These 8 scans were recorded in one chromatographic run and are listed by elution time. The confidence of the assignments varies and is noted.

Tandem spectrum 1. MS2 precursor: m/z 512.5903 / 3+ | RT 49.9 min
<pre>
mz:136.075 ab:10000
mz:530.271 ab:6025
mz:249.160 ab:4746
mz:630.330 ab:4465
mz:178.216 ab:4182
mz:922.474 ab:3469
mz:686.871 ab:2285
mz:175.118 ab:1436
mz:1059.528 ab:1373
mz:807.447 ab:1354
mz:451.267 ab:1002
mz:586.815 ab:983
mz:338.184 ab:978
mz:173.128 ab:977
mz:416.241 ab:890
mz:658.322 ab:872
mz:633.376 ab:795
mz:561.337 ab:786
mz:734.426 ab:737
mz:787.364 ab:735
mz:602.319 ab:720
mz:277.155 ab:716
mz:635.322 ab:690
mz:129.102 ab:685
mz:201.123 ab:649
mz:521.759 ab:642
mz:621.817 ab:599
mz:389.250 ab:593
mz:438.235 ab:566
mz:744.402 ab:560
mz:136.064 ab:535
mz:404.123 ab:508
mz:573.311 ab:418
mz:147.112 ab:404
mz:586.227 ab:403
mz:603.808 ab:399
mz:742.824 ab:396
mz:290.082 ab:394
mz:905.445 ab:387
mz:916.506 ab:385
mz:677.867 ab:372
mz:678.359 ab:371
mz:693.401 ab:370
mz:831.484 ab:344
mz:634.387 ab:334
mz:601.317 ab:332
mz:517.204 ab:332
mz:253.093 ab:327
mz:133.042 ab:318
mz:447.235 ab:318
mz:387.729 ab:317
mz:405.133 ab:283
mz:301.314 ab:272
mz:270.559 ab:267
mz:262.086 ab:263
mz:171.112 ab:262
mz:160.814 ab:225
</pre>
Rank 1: C[Carbamidomethyl]ENLSTPTMLK[GG]K
P(correct): 90%
PTMs: carbamidomethylation on C1 and a diglycine remnant of ubiquitin on K11; Formula: C63H110N18O22S2; Calculated mass: 1534.7483 Da; Error: +0.5 ppm
Peak labels: {"y1": 147.112, "y2": 389.250, "y4": 633.376, "y5": 734.426, "y6": 831.484, "y6^2+": 416.241, "b2": 290.082, "b3": 404.123, "b4": 517.204, "y1-H2O": 129.102, "b5-H2O": 586.227, "a1": 133.042, "a2": 262.086}

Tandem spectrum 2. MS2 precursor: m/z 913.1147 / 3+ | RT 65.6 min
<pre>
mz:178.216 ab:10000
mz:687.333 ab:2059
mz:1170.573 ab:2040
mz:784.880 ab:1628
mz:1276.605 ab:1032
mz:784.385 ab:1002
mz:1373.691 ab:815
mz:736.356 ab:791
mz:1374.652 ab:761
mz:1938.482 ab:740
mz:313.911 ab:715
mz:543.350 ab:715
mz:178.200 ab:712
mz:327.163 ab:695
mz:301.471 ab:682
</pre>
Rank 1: K[GG]QENKDEALPPPPPPEFC[Carbamidomethyl]PAFSK
P(correct): 40%
Alternatives: KQENK[GG]DEALPPPPPPEFC[Carbamidomethyl]PAFSK (20%)
Peak labels (first sequence): {"y11": 1276.605, "y12^2+": 687.333, "y14^2+": 784.385, "b9": 1170.573, "y14^2+ iso1": 784.880}

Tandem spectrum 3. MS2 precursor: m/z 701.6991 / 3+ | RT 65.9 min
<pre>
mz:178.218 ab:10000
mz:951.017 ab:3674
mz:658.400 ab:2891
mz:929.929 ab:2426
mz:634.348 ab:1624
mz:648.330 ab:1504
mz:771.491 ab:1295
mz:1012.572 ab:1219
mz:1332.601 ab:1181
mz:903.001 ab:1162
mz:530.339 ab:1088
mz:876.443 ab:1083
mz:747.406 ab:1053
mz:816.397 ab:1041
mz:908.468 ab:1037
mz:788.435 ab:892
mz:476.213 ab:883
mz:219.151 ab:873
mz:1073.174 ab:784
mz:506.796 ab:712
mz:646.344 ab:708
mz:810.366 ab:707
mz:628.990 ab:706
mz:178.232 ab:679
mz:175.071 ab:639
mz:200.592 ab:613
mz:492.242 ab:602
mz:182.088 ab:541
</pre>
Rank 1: DSPTQEREELFIQK[GG]LR
P(correct): 90%
PTMs: a diglycine remnant of ubiquitin on K14; Formula: C90H147N27O31; Calculated mass: 2102.0756 Da; Error: -0.1 ppm
Peak labels: {"y3": 530.339, "y4": 658.400, "y5": 771.491, "y14^2+": 951.017, "y14^3+": 634.348, "b11": 1332.601, "a2": 175.071}

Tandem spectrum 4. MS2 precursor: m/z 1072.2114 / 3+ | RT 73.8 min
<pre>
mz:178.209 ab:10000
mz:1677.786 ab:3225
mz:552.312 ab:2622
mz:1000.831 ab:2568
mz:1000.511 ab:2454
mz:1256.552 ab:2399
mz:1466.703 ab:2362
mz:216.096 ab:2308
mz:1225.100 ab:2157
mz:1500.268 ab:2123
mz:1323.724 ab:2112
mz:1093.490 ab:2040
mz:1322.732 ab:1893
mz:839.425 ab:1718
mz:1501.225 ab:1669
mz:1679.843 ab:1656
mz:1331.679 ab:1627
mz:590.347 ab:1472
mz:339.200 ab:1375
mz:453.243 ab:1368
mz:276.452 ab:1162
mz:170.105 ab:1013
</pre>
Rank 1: SQPLQNVSTVLQK[GG]PNPLYNQNTDM[Oxidation]VQK
P(correct): 60%
Peak labels: {"y9": 1093.490, "y10": 1256.552, "y12": 1466.703, "y14": 1677.786, "y25^2+": 1500.268, "y25^3+": 1000.511, "b2": 216.096, "internal-QPL": 339.200, "internal-PLQN": 453.243, "internal-PLQNV": 552.312}

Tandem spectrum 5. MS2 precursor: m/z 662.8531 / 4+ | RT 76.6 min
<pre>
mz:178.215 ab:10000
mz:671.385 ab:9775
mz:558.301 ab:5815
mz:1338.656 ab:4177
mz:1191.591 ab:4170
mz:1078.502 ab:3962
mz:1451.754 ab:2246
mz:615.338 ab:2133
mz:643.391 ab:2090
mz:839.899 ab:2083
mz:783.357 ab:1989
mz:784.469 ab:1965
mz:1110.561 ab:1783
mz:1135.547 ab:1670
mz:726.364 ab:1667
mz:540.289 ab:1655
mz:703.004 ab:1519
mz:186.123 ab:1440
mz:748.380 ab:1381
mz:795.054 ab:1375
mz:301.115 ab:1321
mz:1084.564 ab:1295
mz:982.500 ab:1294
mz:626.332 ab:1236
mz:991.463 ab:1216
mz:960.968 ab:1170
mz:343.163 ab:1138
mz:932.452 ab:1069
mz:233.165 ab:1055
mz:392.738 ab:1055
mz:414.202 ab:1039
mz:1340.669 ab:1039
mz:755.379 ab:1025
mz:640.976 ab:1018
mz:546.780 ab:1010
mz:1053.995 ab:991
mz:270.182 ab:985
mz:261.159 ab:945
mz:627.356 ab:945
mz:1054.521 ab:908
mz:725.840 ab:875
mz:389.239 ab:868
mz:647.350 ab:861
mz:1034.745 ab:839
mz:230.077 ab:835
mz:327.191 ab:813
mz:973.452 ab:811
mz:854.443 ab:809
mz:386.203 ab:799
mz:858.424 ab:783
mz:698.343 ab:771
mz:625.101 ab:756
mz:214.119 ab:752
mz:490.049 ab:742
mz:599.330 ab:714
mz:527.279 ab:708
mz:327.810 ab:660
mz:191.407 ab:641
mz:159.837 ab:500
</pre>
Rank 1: RQATTIIADNIIFLSDQTKEK[GG]E
P(correct): 70%
Alternatives: RQATTIIADNIIFLSDQTK[GG]EKE (20%)
Peak labels (first sequence): {"y5": 748.380, "y7": 991.463, "y8": 1078.502, "y9": 1191.591, "y10": 1338.656, "y11": 1451.754, "y11^2+": 726.364, "b5": 558.301, "b6": 671.385, "b7": 784.469, "b7^2+": 392.738, "b10": 1084.564, "b11^2+": 599.330, "y6-H2O": 858.424, "y7-H2O": 973.452, "b5-H2O": 540.289, "b6-H2O^2+": 327.191, "b12-NH3^2+": 647.350, "a6": 643.391, "internal-DN": 230.077, "internal-IF-CO": 233.165, "internal-IF": 261.159, "internal-ADN": 301.115, "internal-DNI": 343.163, "internal-IADN": 414.202}

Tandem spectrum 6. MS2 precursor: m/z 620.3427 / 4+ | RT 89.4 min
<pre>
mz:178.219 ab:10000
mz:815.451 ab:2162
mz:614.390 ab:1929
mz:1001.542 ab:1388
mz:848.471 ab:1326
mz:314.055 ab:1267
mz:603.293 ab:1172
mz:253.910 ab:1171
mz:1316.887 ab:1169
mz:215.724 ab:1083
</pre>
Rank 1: FPLSHLDALK[GG]QIWNSPAISVK
P(correct): 60%
Peak labels: {"y6": 614.390, "y8": 815.451, "y9": 1001.542}

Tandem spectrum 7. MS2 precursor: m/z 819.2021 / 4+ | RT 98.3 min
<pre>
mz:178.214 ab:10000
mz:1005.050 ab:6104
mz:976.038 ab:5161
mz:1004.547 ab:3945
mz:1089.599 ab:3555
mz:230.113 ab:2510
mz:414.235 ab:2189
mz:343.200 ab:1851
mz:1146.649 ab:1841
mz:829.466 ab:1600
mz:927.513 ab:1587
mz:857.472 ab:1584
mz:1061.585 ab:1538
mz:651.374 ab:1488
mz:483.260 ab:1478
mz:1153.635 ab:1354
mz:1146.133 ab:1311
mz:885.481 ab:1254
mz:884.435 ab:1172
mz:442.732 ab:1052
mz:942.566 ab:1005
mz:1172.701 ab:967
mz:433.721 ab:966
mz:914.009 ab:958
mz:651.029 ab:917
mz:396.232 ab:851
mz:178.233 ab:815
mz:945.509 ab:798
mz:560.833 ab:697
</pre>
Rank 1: TQIAPGSQTVLGIGPGPADLIDKVTGHLK[GG]LY
P(correct): 80%
Alternatives: TQIAPGSQTVLGIGPGPADLIDK[GG]VTGHLKLY (10%)
Peak labels (first sequence): {"y7": 945.509, "y9": 1172.701, "y16^2+": 927.513, "y17^2+": 976.038, "y17^3+": 651.029, "y18^2+": 1004.547, "y20^2+": 1089.599, "y21^2+": 1146.133, "b2": 230.113, "b3": 343.200, "b4": 414.235, "b9": 884.435, "b12": 1153.635, "b4-H2O": 396.232, "y18^2+ iso1": 1005.050}

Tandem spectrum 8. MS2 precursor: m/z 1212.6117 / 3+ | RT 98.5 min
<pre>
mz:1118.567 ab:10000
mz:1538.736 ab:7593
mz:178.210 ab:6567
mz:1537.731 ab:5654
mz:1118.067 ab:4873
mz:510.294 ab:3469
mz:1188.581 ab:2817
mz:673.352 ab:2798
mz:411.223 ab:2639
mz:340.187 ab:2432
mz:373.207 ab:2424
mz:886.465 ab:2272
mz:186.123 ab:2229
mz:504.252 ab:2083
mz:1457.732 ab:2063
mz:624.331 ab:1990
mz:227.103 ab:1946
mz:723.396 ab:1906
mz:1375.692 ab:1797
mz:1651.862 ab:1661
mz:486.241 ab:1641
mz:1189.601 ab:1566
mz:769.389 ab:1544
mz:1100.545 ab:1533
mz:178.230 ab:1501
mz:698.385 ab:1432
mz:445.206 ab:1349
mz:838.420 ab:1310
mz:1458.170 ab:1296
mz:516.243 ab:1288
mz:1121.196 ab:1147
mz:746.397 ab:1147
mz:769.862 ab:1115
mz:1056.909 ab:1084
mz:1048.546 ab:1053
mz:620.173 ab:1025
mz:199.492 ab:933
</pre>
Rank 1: NVPEIAVYPAFEAPPQYVLPTYEMAVK[GG]MPEK
P(correct): 90%
PTMs: a diglycine remnant of ubiquitin on K27; Formula: C169H255N37O48S2; Calculated mass: 3634.8092 Da; Error: +1.1 ppm
Peak labels: {"y3": 373.207, "y4": 504.252, "y5": 746.397, "y12": 1537.731, "y18^2+": 1118.067, "y23^2+": 1375.692, "b6": 624.331, "b7": 723.396, "b8": 886.465, "y4-H2O": 486.241, "a2": 186.123, "internal-PEI": 340.187, "internal-PEIA": 411.223, "internal-PAFE": 445.206, "internal-PEIAV": 510.294, "internal-PAFEA": 516.243, "internal-PEIAVY": 673.352, "internal-PPQYVL": 698.385, "y18^2+ iso1": 1118.567, "y12 iso1": 1538.736}

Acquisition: Organism: Homo sapiens. Protease for the digest: trypsin. Instrument: Orbitrap Fusion Lumos; fragmentation: HCD.